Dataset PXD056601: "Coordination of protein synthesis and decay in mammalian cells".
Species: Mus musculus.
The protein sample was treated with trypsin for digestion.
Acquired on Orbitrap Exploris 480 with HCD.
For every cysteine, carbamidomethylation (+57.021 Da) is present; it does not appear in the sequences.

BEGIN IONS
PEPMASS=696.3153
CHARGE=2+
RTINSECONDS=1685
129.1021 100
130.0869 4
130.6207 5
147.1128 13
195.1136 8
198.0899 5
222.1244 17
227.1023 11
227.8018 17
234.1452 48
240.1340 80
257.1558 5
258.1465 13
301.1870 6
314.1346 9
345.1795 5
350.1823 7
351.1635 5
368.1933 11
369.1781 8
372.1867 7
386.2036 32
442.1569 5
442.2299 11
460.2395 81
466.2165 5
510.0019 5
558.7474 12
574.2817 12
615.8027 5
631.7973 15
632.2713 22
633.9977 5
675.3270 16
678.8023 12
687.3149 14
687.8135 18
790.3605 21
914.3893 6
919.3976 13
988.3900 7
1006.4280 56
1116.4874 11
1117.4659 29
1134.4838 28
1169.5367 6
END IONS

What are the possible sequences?
EKQSEDTNPESK 99%

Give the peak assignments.
129.1021 [y1-H2O]; 130.0869 [y1-NH3]; 147.1128 [y1]; 227.1023 [int. PE]; 234.1452 [y2]; 240.1340 [b2-H2O]; 258.1465 [b2]; 314.1346 [int. PES]; 345.1795 [y3-H2O]; 368.1933 [b3-H2O]; 369.1781 [b3-NH3]; 386.2036 [b3]; 442.2299 [y4-H2O]; 460.2395 [y4]; 558.7474 [y10-H2O(2+)]; 574.2817 [y5]; 631.7973 [y11(2+)]; 675.3270 [y6]; 687.3149 [p-H2O(2+)]; 687.8135 [p-NH3(2+)]; 790.3605 [y7]; 914.3893 [b8-H2O]; 919.3976 [y8]; 1006.4280 [y9]; 1116.4874 [y10-H2O]; 1117.4659 [y10-NH3]; 1134.4838 [y10]

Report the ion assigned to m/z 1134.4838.
The peak at m/z 1134.4838 is assigned to y10, which represents the last 10 residues (QSEDTNPESK), charge 1+.